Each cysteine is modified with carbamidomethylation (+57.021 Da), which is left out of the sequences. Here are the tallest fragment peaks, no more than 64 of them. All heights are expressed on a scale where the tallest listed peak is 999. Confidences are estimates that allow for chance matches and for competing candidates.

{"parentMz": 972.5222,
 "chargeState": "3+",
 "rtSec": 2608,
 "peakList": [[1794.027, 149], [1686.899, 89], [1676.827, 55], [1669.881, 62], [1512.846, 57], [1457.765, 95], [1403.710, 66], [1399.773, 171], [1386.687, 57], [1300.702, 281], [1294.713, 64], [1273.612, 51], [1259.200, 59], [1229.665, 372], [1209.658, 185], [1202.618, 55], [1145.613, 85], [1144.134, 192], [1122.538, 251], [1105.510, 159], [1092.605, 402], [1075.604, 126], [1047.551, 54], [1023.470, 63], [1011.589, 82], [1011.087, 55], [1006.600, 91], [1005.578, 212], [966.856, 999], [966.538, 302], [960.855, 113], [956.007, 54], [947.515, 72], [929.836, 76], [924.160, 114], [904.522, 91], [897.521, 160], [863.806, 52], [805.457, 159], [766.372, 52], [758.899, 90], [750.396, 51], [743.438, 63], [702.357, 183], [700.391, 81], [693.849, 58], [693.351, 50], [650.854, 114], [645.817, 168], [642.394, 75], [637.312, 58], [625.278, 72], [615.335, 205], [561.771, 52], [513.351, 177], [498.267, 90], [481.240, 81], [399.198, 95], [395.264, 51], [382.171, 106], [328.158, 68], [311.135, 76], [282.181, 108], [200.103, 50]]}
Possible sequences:
1. QAQAVMHEQVPALIVAHSTVYEPIRK: 0.99
Modified residues: none | Calculated monoisotopic mass: 2914.5487 Da | Share of listed intensity explained: 84% | Bonds covered: 21 of 25 | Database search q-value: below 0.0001 | Protein: ABC transporter substrate-binding protein (GPY51_08030, A0A6L9JHH2) | Protein's organism: Photorhabdus laumondii | Neutral mass: 2914.545 Da | Residues whose order the peaks leave open: P11-A12, P23-K26
Peaks accounted for:
b2	200.10
int(PAL)	282.18
b3-NH3	311.14
b3	328.16
b4-NH3	382.17
int(PALI)	395.26
b4	399.20
b5-NH3	481.24
b5	498.27
y4	513.35
b10++	561.77
y10++	615.34
y5	642.39
b12++	645.82
y11++	650.85
b13-H2O++	693.35
b13-NH3++	693.85
y12++	700.39
b13++	702.36
b14++	758.90
b7	766.37
y6	805.46
y16++	897.52
y7	904.52
y25+++	929.84
b18++	956.01
p-NH3+++	966.86
y8	1005.58
y18++	1011.09
y18++ 13C	1011.59
b9	1023.47
b20-NH3++	1047.55
y19++	1075.60
y9	1092.61
b10-NH3	1105.51
b10	1122.54
y20++	1144.13
y21++	1209.66
y10	1229.67
b12-NH3	1273.61
y23++	1294.71
y11	1300.70
b13-NH3	1386.69
y12	1399.77
b13	1403.71
y13	1512.85
b16-NH3	1669.88
b16	1686.90
y16	1794.03

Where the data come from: Organism of origin: Photorhabdus laumondii. The digesting enzyme was trypsin. Source instrument: Q Exactive.